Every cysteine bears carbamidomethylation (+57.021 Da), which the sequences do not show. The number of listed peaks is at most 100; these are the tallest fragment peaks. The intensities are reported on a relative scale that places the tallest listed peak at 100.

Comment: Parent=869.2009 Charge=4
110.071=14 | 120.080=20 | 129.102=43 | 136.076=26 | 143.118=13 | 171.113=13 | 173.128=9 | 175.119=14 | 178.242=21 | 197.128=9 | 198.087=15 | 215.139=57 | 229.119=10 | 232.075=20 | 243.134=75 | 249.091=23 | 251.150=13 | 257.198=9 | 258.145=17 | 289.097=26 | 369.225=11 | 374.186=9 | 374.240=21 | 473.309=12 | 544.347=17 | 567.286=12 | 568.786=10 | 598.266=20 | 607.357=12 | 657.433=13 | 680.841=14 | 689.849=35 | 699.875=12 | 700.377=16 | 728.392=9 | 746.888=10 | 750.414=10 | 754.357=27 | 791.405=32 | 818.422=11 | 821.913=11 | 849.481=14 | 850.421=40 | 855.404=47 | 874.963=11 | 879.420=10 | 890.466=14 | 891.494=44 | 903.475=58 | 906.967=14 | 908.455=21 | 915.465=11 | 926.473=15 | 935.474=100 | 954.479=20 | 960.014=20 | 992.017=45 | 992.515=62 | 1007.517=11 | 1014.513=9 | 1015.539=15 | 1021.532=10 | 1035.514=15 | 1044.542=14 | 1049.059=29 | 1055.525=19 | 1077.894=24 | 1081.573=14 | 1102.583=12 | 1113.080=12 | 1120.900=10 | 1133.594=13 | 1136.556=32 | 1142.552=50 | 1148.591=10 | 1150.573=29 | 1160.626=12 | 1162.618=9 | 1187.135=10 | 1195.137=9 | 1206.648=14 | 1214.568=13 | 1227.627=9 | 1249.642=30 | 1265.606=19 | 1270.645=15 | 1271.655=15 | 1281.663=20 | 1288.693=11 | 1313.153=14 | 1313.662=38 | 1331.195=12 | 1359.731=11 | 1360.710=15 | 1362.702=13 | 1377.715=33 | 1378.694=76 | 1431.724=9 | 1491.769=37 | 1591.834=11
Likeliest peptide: IETGVIHVGDEVELLGLGEDKKSTVTGVEM[Oxidation]FR
How sure: near certain
Also possible: none
Molecular formula: C151H249N39O52S | Theoretical neutral mass: 3472.7760 Da | Share of listed intensity explained: 63% | Bonds covered: 22 of 31 | Taxon: Prevotella intermedia | Stretches of unproven order: T3-H7, G9-D10, E19-D20, G27-V28, E29-F31
Interpreted peaks:
935.474	y17++
1378.694	b13
243.134	b2
992.515	y18++ 13C
903.475	y17-CH4SO++
215.139	a2
1142.552	y10
855.404	y7
992.017	y18++
850.421	y15++
1313.662	y24++ 13C
1491.769	b14
689.849	b13++
791.405	y7-CH4SO
1249.642	b12
1150.573	b11
754.357	y6
1077.894	y30+++
598.266	y4
954.479	y8
960.014	y18-CH4SO++
120.080	immonium F
1055.525	y9
258.145	internal TGV
700.377	y12++ 13C
1271.655	y11 13C
1270.645	y11
1360.710	b26++
110.071	immonium H
1313.153	y24++
849.481	b8
1206.648	y11-CH4SO
680.841	b13-H2O++
906.967	y16++
175.119	y1
251.150	internal IH
171.113	internal LG
1362.702	y25++
143.118	internal LG-CO
567.286	y15+++
699.875	y12++
1102.583	b21++
1113.080	y20++
818.422	y22+++
874.963	y16-CH4SO++
821.913	y14++
229.119	internal EV
1021.532	b10
750.414	b7
1120.900	y31+++
1162.618	y21++
257.198	internal KK
Probably mixed in: ACGISGLVQQVNPFNQPGVEAYKK, charge 3, m/z 868.78; its peaks: b2 232.075, b3 289.097, y8 891.494, y10 1133.594, y12 1377.715

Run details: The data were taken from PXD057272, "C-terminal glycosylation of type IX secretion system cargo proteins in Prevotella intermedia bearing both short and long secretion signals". The biological source of the sample is Prevotella intermedia ATCC 25611 = DSM 20706. Digestion protease: trypsin. Acquisition was done on Orbitrap Fusion Lumos.